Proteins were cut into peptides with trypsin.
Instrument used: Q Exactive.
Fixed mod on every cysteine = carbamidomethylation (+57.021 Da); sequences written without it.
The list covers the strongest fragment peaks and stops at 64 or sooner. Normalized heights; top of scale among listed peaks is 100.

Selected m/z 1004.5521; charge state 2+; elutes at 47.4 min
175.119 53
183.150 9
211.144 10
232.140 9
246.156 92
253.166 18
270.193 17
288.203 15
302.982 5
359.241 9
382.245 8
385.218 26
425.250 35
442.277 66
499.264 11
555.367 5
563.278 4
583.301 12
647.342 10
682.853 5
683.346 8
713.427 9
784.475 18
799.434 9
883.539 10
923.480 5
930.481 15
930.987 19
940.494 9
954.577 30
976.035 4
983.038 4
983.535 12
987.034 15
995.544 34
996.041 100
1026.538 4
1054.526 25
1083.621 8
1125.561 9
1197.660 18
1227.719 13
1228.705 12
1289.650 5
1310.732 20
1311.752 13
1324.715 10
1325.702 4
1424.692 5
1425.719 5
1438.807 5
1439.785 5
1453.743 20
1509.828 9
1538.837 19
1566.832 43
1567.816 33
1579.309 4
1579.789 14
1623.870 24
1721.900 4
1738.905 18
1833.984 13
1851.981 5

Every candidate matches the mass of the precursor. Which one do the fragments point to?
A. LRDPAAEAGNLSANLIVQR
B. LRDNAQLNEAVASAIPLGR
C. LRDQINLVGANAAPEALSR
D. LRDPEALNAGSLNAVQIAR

(B)
b and y ions matched to peaks: 6 for A, 24 for B, 6 for C and 8 for D.

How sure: 0.99
Labelled peaks: prec-NH3^2 = 996.04 | y4 = 442.28 | y1 = 175.12 | b15 = 1566.83 | y4-NH3 = 425.25 | prec-H2O^2 = 995.54 | y10 = 954.58 | b3 = 385.22 | b9 = 1054.53 | y16 = 1623.87 | b14 = 1453.74 | y13 = 1310.73 | a15 = 1538.84 | y17 = 1738.91 | y12 = 1197.66 | b2-NH3 = 253.17 | y8 = 784.48 | b2 = 270.19 | b18 = 1833.98 | b4 = 499.26 | y9 = 883.54 | internal-IP = 211.14 | y15 = 1509.83 | b10 = 1125.56 | internal-IP-CO = 183.15 | y2 = 232.14 | y7 = 713.43 | b13-NH3^2 = 683.35 | y11 = 1083.62 | y5 = 555.37 | y14 = 1438.81 | b13-H2O^2 = 682.85 | b10^2 = 563.28 | y17-NH3 = 1721.90 | a9 = 1026.54